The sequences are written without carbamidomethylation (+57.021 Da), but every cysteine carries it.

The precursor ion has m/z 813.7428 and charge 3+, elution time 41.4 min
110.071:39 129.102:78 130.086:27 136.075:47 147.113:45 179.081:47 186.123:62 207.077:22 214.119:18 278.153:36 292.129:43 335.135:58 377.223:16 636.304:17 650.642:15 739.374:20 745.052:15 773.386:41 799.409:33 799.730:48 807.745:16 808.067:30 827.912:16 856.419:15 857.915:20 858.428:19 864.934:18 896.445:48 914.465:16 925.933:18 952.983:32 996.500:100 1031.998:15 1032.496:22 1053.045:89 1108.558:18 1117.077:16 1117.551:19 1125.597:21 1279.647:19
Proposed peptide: [+43.0058]-YQLSIHEREDSPQSHVLVMK
Conf.: 75%
Observed mass: 2438.207 Da
Ion assignments:
147.11  y1
278.15  y2
377.22  y3
1125.60  y10
827.91  y14^2
896.45  y15^2
952.98  y16^2
996.50  y17^2
1053.05  y18^2
1117.08  y19^2
745.05  y19^3
207.08  b1
335.14  b2
925.93  b15^2
1032.00  b17^2
129.10  y1-18
130.09  y1-17
1108.56  y19-17^2
179.08  a1
807.75  precursor-18^3
808.07  precursor-17^3
110.07  imm(H)
136.08  imm(Y)
1032.50  b17^2 M+1

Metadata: Organisms in this study: Homo sapiens and Mus musculus. Conditions of this sample: strain: C57BL/6; material: cerebellum; genotype: Sacs knockout; extract: whole tissue lysate (8 M urea); method: Orbitrap Exploris 480. Proteins were digested with trypsin. Fragmentation by HCD.